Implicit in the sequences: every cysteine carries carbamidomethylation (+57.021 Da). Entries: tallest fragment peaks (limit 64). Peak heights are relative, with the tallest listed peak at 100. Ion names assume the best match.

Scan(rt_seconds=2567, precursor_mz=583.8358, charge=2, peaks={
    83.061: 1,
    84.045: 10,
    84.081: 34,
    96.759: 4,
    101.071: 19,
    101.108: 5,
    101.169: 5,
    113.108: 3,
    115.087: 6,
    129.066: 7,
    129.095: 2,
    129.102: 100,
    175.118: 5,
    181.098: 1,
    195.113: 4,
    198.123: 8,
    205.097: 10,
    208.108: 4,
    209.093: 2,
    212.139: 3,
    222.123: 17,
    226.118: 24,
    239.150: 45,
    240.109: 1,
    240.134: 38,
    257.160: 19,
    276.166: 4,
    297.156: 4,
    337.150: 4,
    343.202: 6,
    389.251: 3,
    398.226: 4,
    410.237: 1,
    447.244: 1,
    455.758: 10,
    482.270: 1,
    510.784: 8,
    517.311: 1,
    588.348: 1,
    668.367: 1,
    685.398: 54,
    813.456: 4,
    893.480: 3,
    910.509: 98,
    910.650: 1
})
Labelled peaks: 175.12 [y1 +R], 276.17 [y2 +T], 389.25 [y3 +I], 517.31 [y4 +Q], 588.35 [y5 +A], 685.40 [y6 +P], 343.20 [y6^2], 813.46 [y7 +Q], 910.51 [y8 +P], 455.76 [y8^2], 257.16 [b2 +KQ], 482.27 [b4 +PQ], 668.37 [y6-17], 398.23 [y7-18^2], 893.48 [y8-17], 447.24 [y8-17^2], 510.78 [y9-18^2], 239.15 [b2-18], 240.13 [b2-17], 101.11 [a1], 198.12 [QP-28 internal], 226.12 [QP internal], 297.16 [QPA internal], 410.24 [PAQI internal], 84.05 [imm Q-17], 84.08 [imm K-17], 101.07 [imm Q]
Suggested sequence: KQPQPAQITR 0.99
Modified residues: none; Calculated monoisotopic mass: 1165.6568 Da; Mass error: +0.2 ppm; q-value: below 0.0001; Stretches of unproven order: K1-Q2

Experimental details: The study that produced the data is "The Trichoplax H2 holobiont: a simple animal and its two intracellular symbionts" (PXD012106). Organism(s): Trichoplax sp. H2. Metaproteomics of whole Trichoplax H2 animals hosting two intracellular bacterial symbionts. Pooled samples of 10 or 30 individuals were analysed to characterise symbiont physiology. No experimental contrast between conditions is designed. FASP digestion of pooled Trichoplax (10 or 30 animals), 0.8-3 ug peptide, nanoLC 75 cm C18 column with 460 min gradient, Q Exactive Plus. Conditions of this sample: material: whole animals. Peptides were generated by digestion with trypsin. The fragments were produced by HCD.